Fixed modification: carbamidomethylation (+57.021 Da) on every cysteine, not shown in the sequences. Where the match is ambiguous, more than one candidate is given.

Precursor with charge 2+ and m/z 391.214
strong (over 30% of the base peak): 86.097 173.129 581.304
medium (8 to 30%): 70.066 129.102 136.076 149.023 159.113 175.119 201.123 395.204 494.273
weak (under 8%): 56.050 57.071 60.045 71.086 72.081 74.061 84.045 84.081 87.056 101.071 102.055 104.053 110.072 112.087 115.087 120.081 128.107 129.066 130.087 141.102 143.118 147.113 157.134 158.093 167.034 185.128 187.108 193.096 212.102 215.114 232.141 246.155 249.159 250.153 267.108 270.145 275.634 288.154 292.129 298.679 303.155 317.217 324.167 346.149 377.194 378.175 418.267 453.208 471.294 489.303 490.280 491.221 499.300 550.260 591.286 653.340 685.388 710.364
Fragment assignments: y1 175.119, y2 232.141, y3 395.204, y4 494.273, y5 581.304, b2 201.123, b3 288.154, y1-17 158.093, y2-17 215.114, y3-18 377.194, y3-17 378.175, b3-18 270.145, a1 60.045, a2 173.129, imm. V 72.081, imm. L/I 86.097, imm. R-17 112.087, imm. Y 136.076
Putative IDs:
- SLSVYGR [high]
Mods: none
Share of listed intensity explained: 60%
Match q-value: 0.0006
Measured neutral mass: 780.413 Da
Residues whose order the peaks leave open: S1-L2
Likely co-fragmented peptide: SVHEPMATGLK (3+, m/z 390.54): y1 147.113, b2 187.108, y3 317.217, b3 324.167, y4 418.267, b4 453.208, y5 489.303, b5 550.260

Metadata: The specimen is from Methylocystis hydrogenophila. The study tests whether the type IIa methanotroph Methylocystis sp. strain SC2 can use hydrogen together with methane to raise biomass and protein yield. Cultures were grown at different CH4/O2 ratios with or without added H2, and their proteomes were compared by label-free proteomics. Proteins were subjected to digestion with trypsin. Measurements were performed with Q Exactive as the instrument.